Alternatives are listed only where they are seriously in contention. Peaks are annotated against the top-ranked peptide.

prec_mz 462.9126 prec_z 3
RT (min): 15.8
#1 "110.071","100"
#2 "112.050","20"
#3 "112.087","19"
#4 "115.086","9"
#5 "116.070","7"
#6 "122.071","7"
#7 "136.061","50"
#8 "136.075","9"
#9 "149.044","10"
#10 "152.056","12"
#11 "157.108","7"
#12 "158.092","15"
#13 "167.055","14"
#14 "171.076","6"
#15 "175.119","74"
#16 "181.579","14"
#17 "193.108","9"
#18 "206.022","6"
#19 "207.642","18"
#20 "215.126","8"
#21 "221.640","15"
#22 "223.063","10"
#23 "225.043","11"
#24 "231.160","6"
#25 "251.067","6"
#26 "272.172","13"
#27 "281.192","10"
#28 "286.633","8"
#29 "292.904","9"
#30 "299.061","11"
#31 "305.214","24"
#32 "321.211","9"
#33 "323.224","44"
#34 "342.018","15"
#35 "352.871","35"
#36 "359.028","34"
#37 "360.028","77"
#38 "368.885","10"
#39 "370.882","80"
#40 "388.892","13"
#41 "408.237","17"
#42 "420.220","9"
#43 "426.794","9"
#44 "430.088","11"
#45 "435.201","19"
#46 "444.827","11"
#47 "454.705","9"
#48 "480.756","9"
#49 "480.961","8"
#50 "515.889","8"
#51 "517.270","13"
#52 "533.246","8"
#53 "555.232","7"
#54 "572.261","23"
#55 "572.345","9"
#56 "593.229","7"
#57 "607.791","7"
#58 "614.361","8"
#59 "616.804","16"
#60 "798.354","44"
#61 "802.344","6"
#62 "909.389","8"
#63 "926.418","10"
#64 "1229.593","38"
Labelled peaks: 110.071 (Imm-H), 112.087 (Imm-R-NH3), 157.108 (y1-H2O), 158.092 (y1-NH3), 175.119 (y1), 231.160 (b1^2+), 286.633 (y4^2+), 305.214 (tag ion), 408.237 (b4^2+), 435.201 (y3), 454.705 (y7-H2O^2+), 555.232 (y4-NH3), 572.261 (y4), 572.345 (b2-NH3), 798.354 (y6), 909.389 (y7-NH3), 926.418 (y7)
Match: (tmtpro)-RQPEHMER, probability 0.99
Modifications: a TMTpro tag on the N-terminus
Chemical formula: C51[13C]7H96N18[15N]2O17S
Theoretical neutral mass: 1385.7159 Da
Error: +0.1 ppm
From protein: Vasodilator-stimulated phosphoprotein (Vasp, P70460)
Species: Mus musculus
Residues whose order the peaks leave open: P3-E4, M6-E7

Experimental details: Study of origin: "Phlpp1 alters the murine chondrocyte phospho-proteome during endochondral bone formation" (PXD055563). Organism(s): Mus musculus. Conditions of this sample: material: chondrocytes; extract: total protein (unenriched); fraction: 01. Protein cleavage by trypsin. Instrument used: Orbitrap Fusion Lumos.